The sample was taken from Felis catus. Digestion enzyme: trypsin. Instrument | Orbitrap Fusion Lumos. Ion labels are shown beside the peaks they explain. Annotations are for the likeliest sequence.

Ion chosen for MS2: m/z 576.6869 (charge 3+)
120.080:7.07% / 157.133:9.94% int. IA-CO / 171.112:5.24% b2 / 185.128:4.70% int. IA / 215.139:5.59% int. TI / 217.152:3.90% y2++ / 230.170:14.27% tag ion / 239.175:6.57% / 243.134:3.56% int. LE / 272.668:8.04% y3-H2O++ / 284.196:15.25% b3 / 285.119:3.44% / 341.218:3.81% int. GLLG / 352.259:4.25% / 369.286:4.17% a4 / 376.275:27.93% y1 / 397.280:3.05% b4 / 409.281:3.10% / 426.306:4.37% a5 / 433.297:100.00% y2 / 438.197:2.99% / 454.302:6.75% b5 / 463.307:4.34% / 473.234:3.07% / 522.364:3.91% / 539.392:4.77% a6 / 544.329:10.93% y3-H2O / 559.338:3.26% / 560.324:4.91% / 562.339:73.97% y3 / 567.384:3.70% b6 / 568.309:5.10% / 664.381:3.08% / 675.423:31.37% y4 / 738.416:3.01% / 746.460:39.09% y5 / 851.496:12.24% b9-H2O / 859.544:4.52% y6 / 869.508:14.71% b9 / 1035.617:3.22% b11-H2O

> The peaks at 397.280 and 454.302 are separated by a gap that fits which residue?
That is a gap of 57.022, so it matches glycine (G) (residue mass 57.021).

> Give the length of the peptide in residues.
Residue count: 15.

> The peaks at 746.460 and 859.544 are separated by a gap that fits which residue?
Gap 113.084: leucine or isoleucine (L/I), residue mass 113.084.

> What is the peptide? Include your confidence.
1) LGLLGLSNTIALEGK[TMT6plex]	0.99